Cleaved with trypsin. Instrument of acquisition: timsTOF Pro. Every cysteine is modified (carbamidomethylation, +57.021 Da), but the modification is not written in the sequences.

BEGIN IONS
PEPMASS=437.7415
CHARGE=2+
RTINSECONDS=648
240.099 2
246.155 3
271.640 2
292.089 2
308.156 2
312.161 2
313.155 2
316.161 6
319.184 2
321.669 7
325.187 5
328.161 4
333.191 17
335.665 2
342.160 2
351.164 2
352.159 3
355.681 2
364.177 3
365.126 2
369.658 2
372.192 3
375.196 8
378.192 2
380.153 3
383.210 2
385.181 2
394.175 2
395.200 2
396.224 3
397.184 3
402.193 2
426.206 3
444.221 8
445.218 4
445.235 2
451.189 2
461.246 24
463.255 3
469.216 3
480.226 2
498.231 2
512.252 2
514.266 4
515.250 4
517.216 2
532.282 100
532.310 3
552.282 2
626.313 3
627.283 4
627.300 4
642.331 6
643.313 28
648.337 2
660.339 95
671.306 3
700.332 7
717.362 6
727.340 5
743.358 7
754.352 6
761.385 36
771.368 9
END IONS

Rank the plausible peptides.
LTQAQSAR
Match confidence: 0.99
Not ruled out: n/a

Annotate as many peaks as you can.
246.155,y2+
316.161,y3-NH3+
321.669,y6-H2O++
325.187,b3-H2O+
328.161,int. QAQ
333.191,y3+
372.192,y7-H2O++
396.224,b4-H2O+
444.221,y4-NH3+
461.246,y4+
514.266,y5-H2O+
515.250,y5-NH3+
532.282,y5+
642.331,y6-H2O+
643.313,y6-NH3+
660.339,y6+
761.385,y7+

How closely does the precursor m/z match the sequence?
By calculation the m/z is 437.7407, which means an error of +1.8 ppm.

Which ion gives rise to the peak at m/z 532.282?
What appears at m/z 532.282 is y5+, namely the last 5 residues (AQSAR), charge 1+.

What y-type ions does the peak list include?
y2, y3, y4, y5, y6 and y7.

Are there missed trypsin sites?
No, none.